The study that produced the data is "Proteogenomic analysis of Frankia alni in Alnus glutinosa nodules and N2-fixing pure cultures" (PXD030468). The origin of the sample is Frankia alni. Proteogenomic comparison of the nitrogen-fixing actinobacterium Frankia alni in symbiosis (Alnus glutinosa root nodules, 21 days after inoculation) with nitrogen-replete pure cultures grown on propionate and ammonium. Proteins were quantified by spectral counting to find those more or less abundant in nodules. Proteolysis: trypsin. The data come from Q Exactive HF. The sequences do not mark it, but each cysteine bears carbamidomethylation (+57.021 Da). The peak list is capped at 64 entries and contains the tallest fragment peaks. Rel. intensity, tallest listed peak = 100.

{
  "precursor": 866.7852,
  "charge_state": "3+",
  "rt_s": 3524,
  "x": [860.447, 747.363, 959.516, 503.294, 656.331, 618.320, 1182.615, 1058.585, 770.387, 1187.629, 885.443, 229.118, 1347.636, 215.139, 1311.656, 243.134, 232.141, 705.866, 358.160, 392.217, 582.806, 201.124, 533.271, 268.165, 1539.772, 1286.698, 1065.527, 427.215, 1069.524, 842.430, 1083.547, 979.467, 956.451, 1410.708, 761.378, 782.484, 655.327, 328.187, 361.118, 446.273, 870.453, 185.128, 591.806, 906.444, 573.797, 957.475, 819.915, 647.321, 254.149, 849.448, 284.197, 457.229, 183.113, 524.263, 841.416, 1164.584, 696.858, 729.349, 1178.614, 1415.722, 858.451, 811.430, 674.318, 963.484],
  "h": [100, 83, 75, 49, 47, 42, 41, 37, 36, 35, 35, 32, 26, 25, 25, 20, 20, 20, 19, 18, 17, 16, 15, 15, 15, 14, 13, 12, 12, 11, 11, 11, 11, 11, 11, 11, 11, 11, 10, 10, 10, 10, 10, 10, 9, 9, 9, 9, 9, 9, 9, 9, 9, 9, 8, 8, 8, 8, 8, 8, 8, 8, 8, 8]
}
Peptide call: EILDSRGNPTVEVEVVLEDGTLGR at M+1, probability 0.98
Calculated mass: 2596.3344 Da; Bonds covered: 14 of 23; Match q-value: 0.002; Source protein: Enolase (eno, Q0RCG8); Residues: 11-34; Organism: Frankia alni; Measured neutral mass: 2597.334 Da (M+1 peak)
Peak labels: 183.113: internal-TV-18, 201.124: internal-TV, 215.139: a_2, 229.118: internal-LD, 232.141: y_2, 243.134: b_2, 328.187: internal-VEV, 358.160: internal-EVE, 446.273: y_4, 457.229: internal-VEVE, 503.294: y_5, 533.271: b_10-18^2+, 582.806: b_11-18^2+, 591.806: b_11^2+, 618.320: y_6, 647.321: b_12-18^2+, 655.327: internal-PTVEVE, 656.331: b_12^2+, 696.858: b_13-18^2+, 705.866: b_13^2+, 729.349: y_7-18, 747.363: y_7, 761.378: b_14-18^2+, 770.387: b_14^2+, 819.915: b_15^2+, 842.430: y_8-18, 860.447: y_8, 885.443: b_8, 959.516: y_9, 1058.585: y_10, 1065.527: b_10-18, 1083.547: b_10, 1182.615: b_11, 1187.629: y_11, 1286.698: y_12, 1311.656: b_12, 1539.772: b_14